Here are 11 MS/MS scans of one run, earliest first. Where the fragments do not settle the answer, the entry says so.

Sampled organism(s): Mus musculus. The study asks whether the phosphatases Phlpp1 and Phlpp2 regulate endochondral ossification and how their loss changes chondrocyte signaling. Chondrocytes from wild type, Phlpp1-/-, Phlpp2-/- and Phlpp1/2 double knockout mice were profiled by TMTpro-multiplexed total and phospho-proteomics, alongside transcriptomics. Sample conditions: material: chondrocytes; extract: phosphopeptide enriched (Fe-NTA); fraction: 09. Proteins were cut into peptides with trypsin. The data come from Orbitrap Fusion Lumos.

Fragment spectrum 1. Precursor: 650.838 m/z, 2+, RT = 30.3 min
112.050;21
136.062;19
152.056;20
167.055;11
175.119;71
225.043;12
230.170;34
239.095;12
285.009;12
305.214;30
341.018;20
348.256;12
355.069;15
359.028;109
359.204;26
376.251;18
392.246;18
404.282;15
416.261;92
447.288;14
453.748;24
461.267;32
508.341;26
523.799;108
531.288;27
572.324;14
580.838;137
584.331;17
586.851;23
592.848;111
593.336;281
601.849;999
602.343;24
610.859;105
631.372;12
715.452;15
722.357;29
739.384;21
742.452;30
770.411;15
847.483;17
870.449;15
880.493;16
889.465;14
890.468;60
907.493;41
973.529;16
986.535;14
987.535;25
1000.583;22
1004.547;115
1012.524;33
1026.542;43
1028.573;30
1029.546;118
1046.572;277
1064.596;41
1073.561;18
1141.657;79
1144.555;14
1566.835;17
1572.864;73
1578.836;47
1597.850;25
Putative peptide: [+304.2071]-AAS[+79.9663]RDQLR (0.98)
Share of listed intensity explained: 34% | Measured neutral mass: 1299.661 Da
Fragment matches: 175.119 (y1 +R); 416.261 (y3 +QL); 531.288 (y4 +D); 376.251 (b1 +[+304.2071]-A); 447.288 (b2 +A); 1028.573 (b7-H3PO4); 348.256 (a1); 601.849 (prec-H3PO4^2); 305.214 (tag ion)

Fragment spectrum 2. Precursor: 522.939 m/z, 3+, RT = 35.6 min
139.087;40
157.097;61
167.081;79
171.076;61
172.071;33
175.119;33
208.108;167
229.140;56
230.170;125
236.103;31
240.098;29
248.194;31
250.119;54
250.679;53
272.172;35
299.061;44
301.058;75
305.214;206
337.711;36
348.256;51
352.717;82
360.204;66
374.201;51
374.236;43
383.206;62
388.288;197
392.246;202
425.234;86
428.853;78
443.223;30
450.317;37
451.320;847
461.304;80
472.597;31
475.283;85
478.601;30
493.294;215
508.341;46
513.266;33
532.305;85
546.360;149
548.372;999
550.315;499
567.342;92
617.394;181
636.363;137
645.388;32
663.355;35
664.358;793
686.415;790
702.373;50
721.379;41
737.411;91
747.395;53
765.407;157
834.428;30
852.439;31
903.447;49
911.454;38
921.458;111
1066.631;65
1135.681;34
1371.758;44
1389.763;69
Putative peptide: [+304.2071]-STGNTSS[+79.9663]PK[+304.2071] (0.99)
Share of listed intensity explained: 60% | Measured neutral mass: 1565.795 Da
Fragment matches: 451.320 (y1 +K[+304.2071]); 548.372 (y2 +P); 903.447 (y5 +TSS[+79.9663]); 392.246 (b1 +[+304.2071]-S); 493.294 (b2 +T); 550.315 (b3 +G); 664.358 (b4 +N); 765.407 (b5 +T); 852.439 (b6 +S); 617.394 (y3-H3PO4); 352.717 (y4-H3PO4^2); 443.223 (y5-H2O^2); 475.283 (b2-H2O); 532.305 (b3-H2O); 747.395 (b5-H2O); 834.428 (b6-H2O); 921.458 (b7-H3PO4); 636.363 (a4); 737.411 (a5); 172.071 (int(GN)); 305.214 (tag ion)

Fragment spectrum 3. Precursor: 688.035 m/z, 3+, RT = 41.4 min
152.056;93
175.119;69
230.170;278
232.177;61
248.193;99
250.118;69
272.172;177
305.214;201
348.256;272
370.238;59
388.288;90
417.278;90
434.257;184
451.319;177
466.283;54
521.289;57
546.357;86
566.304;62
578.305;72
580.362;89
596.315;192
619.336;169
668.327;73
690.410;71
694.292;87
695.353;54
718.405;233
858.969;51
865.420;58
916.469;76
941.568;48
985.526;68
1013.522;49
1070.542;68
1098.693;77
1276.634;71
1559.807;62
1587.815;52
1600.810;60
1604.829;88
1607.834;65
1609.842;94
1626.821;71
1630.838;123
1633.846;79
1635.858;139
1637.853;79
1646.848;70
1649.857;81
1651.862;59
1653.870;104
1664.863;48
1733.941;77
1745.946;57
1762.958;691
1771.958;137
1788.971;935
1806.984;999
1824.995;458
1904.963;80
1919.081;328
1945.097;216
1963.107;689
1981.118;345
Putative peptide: [+304.2071]-ESSSTS[+79.9663]SK[+304.2071]EK[+304.2071] (0.35); alternatively [+304.2071]-ESSST[+79.9663]SSK[+304.2071]EK[+304.2071] (0.30); alternatively [+304.2071]-ESSSTSS[+79.9663]K[+304.2071]EK[+304.2071] (0.10); alternatively [+304.2071]-ESS[+79.9663]STSSK[+304.2071]EK[+304.2071] (0.05)
The fragments leave the site open.
Measured neutral mass: 2061.083 Da
Fragment matches (best match): 451.319 (y1 +K[+304.2071]); 580.362 (y2 +E); 434.257 (b1 +[+304.2071]-E); 521.289 (b2 +S); 695.353 (b4 +SS); 865.420 (b6-H3PO4); 305.214 (tag ion)

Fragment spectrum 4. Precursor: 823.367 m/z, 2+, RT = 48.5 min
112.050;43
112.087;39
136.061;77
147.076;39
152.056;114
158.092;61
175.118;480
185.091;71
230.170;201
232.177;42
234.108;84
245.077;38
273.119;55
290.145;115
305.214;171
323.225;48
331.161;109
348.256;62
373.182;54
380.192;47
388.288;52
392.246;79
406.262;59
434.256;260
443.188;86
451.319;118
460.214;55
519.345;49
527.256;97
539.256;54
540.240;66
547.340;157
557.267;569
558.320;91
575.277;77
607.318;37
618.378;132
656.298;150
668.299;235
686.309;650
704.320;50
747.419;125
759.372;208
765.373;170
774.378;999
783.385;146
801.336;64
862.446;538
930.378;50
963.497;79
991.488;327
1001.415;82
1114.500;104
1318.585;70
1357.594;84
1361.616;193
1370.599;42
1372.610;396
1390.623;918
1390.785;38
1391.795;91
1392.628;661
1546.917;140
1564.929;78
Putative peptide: [+304.2071]-ELAEDEPST[+79.9663]DR (0.60); alternatively [+304.2071]-ELAEDEPS[+79.9663]TDR (0.35)
The fragments leave the site open.
Measured neutral mass: 1644.719 Da
Fragment matches (best match): 175.118 (y1 +R); 290.145 (y2 +D); 434.256 (b1 +[+304.2071]-E); 547.340 (b2 +L); 618.378 (b3 +A); 747.419 (b4 +E); 862.446 (b5 +D); 991.488 (b6 +E); 158.092 (y1-NH3); 273.119 (y2-NH3); 373.182 (y3-H3PO4); 460.214 (y4-H3PO4); 557.267 (y5-H3PO4); 686.309 (y6-H3PO4); 801.336 (y7-H3PO4); 930.378 (y8-H3PO4); 1001.415 (y9-H3PO4); 1114.500 (y10-H3PO4); 406.262 (a1); 519.345 (a2); 963.497 (a6); 774.378 (prec-H3PO4^2); 185.091 (int(PS)); 245.077 (int(ED)); 112.087 (immonium R-NH3); 305.214 (tag ion)

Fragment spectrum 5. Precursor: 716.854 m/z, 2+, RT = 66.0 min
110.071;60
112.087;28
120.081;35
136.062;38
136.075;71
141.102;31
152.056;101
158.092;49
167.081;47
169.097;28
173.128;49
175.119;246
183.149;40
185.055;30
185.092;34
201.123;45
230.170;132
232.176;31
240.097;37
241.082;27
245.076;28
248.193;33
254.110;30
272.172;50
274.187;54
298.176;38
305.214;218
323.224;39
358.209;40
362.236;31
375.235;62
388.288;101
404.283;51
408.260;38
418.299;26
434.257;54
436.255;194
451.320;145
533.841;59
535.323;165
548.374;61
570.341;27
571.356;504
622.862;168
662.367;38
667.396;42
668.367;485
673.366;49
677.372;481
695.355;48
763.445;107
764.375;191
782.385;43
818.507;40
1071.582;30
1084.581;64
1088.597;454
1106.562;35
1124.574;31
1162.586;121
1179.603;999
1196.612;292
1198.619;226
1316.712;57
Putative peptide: [+304.2071]-MVC[+57.0215]S[+79.9663]PVTVR (0.99)
Share of listed intensity explained: 26% | Measured neutral mass: 1431.693 Da
Fragment matches: 175.119 (y1 +R); 274.187 (y2 +V); 375.235 (y3 +T); 571.356 (y5 +PV); 436.255 (b1 +[+304.2071]-M); 535.323 (b2 +V); 695.355 (b3 +C[+57.0215]); 158.092 (y1-NH3); 358.209 (y3-NH3); 764.375 (b4-H3PO4); 408.260 (a1); 298.176 (int(PVT)); 112.087 (immonium R-NH3); 305.214 (tag ion)

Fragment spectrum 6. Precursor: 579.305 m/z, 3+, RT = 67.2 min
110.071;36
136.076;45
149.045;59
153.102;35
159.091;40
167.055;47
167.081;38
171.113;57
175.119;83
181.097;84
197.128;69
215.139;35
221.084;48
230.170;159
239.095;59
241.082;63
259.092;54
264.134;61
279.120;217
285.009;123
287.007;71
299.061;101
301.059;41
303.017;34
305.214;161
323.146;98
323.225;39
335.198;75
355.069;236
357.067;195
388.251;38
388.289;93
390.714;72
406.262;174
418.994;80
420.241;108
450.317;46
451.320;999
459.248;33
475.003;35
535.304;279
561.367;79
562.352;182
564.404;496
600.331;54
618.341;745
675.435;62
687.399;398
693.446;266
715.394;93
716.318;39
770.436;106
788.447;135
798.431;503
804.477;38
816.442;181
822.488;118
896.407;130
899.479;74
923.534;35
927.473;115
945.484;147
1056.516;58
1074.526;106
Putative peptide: [+304.2071]-TET[+79.9663]PTEELK[+304.2071] (0.99)
Share of listed intensity explained: 49% | Measured neutral mass: 1734.893 Da
Fragment matches: 451.320 (y1 +K[+304.2071]); 564.404 (y2 +L); 693.446 (y3 +E); 822.488 (y4 +E); 923.534 (y5 +T); 406.262 (b1 +[+304.2071]-T); 535.304 (b2 +E); 716.318 (b3 +T[+79.9663]); 675.435 (y3-H2O); 804.477 (y4-H2O); 618.341 (b3-H3PO4); 715.394 (b4-H3PO4); 816.442 (b5-H3PO4); 896.407 (b5-H2O); 945.484 (b6-H3PO4); 1074.526 (b7-H3PO4); 241.082 (int(EE-H2O)); 259.092 (int(EE)); 305.214 (tag ion)

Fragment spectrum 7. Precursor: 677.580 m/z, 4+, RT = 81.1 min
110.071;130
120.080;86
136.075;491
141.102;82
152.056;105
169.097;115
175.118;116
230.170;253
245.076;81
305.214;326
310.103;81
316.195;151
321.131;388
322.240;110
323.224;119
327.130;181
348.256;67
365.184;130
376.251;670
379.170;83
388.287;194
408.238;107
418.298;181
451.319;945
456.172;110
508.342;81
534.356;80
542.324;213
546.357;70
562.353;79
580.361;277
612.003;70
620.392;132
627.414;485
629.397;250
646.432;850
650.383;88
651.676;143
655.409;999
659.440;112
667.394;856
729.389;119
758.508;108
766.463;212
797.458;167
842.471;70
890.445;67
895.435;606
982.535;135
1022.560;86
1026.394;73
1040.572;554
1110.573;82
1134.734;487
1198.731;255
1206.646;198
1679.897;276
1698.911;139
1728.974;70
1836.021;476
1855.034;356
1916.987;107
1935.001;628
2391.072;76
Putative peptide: [+304.2071]-APS[+79.9663]LPNDEADESPAYVSEK[+304.2071] (0.90)
Share of listed intensity explained: 36% | Measured neutral mass: 2706.291 Da
Fragment matches: 451.319 (y1 +K[+304.2071]); 580.361 (y2 +E); 667.394 (y3 +S); 766.463 (y4 +V); 376.251 (b1 +[+304.2071]-A); 562.353 (y2-H2O); 542.324 (b3-H3PO4); 655.409 (b4-H3PO4); 1110.573 (b8-H3PO4); 348.256 (a1); 327.130 (int(PND)); 456.172 (int(PNDE)); 136.075 (immonium Y); 305.214 (tag ion)

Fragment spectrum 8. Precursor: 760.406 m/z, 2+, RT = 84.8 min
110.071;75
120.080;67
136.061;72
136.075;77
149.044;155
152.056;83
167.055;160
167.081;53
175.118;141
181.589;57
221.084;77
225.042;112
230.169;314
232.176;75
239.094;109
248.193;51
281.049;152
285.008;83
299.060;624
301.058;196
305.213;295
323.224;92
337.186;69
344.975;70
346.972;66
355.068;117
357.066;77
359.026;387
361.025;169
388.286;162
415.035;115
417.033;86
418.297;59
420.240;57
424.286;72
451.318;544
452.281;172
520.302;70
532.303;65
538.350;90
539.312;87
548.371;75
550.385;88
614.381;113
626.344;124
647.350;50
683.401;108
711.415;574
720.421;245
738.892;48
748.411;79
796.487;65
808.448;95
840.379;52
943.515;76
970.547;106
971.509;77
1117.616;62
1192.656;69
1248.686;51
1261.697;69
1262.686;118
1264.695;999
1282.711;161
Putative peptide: [+304.2071]-FSSLS[+79.9663]YK[+304.2071] (0.95)
Share of listed intensity explained: 28% | Measured neutral mass: 1518.797 Da
Fragment matches: 451.318 (y1 +K[+304.2071]); 614.381 (y2 +Y); 452.281 (b1 +[+304.2071]-F); 539.312 (b2 +S); 626.344 (b3 +S); 683.401 (y3-H3PO4); 796.487 (y4-H3PO4); 970.547 (y6-H3PO4); 808.448 (b5-H3PO4); 971.509 (b6-H3PO4); 424.286 (a1); 711.415 (prec-H3PO4^2); 120.080 (immonium F); 136.075 (immonium Y); 305.213 (tag ion)

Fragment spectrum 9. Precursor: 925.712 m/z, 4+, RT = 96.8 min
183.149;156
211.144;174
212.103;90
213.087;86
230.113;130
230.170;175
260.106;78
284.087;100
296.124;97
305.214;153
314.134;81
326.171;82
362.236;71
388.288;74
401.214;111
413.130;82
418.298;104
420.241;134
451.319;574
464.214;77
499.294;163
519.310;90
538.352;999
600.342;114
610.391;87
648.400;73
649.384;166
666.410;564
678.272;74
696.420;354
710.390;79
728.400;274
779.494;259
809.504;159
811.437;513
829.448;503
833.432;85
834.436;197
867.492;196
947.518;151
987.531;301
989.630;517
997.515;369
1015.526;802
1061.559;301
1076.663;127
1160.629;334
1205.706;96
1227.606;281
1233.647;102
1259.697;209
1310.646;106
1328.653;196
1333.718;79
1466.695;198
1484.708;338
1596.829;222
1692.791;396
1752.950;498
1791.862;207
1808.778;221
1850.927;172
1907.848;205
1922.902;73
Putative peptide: [+304.2071]-GHTQTWPDTSS[+79.9663]PEVMQTQVESPLLQSK[+304.2071] (0.75); alternatively [+304.2071]-GHTQTWPDTS[+79.9663]SPEVMQTQVESPLLQSK[+304.2071] (0.20)
The fragments leave the site open.
Measured neutral mass: 3698.819 Da
Fragment matches (best match): 451.319 (y1 +K[+304.2071]); 538.352 (y2 +S); 666.410 (y3 +Q); 779.494 (y4 +L); 989.630 (y6 +PL); 1076.663 (y7 +S); 1205.706 (y8 +E); 362.236 (b1 +[+304.2071]-G); 499.294 (b2 +H); 600.342 (b3 +T); 728.400 (b4 +Q); 829.448 (b5 +T); 1015.526 (b6 +W); 1227.606 (b8 +PD); 1328.653 (b9 +T); 1808.778 (b13); 1907.848 (b14 +V); 648.400 (y3-H2O); 649.384 (y3-NH3); 710.390 (b4-H2O); 811.437 (b5-H2O); 997.515 (b6-H2O); 1310.646 (b9-H2O); 1484.708 (b11-H3PO4); 987.531 (a6); 183.149 (int(PL-CO)); 211.144 (int(PL)); 212.103 (int(TQ-H2O)); 213.087 (int(PD)); 230.113 (int(TQ)); 260.106 (int(MQ)); 296.124 (int(PDT-H2O)); 314.134 (int(PDT)); 326.171 (int(PEV)); 305.214 (tag ion)

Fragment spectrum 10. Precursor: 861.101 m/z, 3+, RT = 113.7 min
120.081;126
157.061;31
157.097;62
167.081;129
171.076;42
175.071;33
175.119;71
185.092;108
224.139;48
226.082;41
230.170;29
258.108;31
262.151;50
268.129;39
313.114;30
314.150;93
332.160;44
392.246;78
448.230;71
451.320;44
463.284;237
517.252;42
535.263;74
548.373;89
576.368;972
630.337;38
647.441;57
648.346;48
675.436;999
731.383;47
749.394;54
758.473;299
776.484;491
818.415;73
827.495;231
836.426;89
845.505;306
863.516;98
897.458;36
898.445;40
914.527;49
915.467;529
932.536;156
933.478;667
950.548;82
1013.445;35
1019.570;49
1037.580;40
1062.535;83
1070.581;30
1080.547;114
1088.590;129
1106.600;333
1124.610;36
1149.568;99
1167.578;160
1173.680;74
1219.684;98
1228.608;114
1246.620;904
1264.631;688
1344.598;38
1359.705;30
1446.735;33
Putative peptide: [+304.2071]-SALVTSSSSLPS[+79.9663]FPSTLSWSR (0.60); alternatively [+304.2071]-SALVTSSSS[+79.9663]LPSFPSTLSWSR (0.35)
The fragments leave the site open.
Measured neutral mass: 2580.281 Da
Fragment matches (best match): 175.119 (y1 +R); 262.151 (y2 +S); 448.230 (y3 +W); 535.263 (y4 +S); 648.346 (y5 +L); 749.394 (y6 +T); 836.426 (y7 +S); 933.478 (y8 +P); 1080.547 (y9 +F); 1344.598 (y11 +PS[+79.9663]); 392.246 (b1 +[+304.2071]-S); 463.284 (b2 +A); 576.368 (b3 +L); 675.436 (b4 +V); 776.484 (b5 +T); 863.516 (b6 +S); 950.548 (b7 +S); 1037.580 (b8 +S); 1124.610 (b9 +S); 517.252 (y4-H2O); 630.337 (y5-H2O); 731.383 (y6-H2O); 818.415 (y7-H2O); 915.467 (y8-H2O); 1062.535 (y9-H2O); 1149.568 (y10-H3PO4); 1246.620 (y11-H3PO4); 1359.705 (y12-H3PO4); 1446.735 (y13-H3PO4); 758.473 (b5-H2O); 845.505 (b6-H2O); 932.536 (b7-H2O); 1019.570 (b8-H2O); 1106.600 (b9-H2O); 1219.684 (b10-H2O); 548.373 (a3); 647.441 (a4); 157.061 (int(SS-H2O)); 157.097 (int(PS-CO)); 167.081 (int(PS-H2O)); 175.071 (int(SS)); 185.092 (int(PS)); 314.150 (int(FPS-H2O)); 332.160 (int(FPS)); 120.081 (immonium F)

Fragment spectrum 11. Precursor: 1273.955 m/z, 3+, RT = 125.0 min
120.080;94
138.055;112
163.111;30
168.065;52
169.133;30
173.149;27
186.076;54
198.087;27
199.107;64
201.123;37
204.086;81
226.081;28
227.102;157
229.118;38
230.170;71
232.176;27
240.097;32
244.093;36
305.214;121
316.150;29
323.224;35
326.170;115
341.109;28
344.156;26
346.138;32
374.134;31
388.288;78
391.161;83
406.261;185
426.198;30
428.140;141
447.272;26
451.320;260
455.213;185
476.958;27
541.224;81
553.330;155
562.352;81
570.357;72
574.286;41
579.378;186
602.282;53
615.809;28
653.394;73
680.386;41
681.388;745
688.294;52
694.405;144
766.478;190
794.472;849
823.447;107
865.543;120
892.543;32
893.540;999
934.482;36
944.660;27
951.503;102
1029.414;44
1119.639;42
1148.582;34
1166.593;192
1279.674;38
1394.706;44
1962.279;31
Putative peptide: [+304.2071]-TFQIVPEVEFS[+79.9663]SSSDLFQDISQQEDQK[+304.2071] (0.25); alternatively [+304.2071]-TFQIVPEVEFSS[+79.9663]SSDLFQDISQQEDQK[+304.2071] (0.25); alternatively [+304.2071]-TFQIVPEVEFSSSS[+79.9663]DLFQDISQQEDQK[+304.2071] (0.25); alternatively [+304.2071]-TFQIVPEVEFSSS[+79.9663]SDLFQDISQQEDQK[+304.2071] (0.25)
The fragments leave the site open.
Measured neutral mass: 3818.843 Da
Fragment matches (best match): 451.320 (y1 +K[+304.2071]); 579.378 (y2 +Q); 694.405 (y3 +D); 823.447 (y4 +E); 951.503 (y5 +Q); 1166.593 (y7 +SQ); 1279.674 (y8 +I); 1394.706 (y9 +D); 406.261 (b1 +[+304.2071]-T); 553.330 (b2 +F); 681.388 (b3 +Q); 794.472 (b4 +I); 893.540 (b5 +V); 1119.639 (b7 +PE); 562.352 (y2-NH3); 934.482 (y5-NH3); 1148.582 (y7-H2O); 653.394 (a3); 766.478 (a4); 865.543 (a5); 199.107 (int(PE-CO)); 201.123 (int(IS)); 227.102 (int(PE)); 229.118 (int(EV)); 244.093 (int(QD)); 316.150 (int(SDL)); 326.170 (int(VPE)); 344.156 (int(SQQ)); 391.161 (int(FQD)); 455.213 (int(PEVE)); 602.282 (int(PEVEF)); 120.080 (immonium F); 305.214 (tag ion)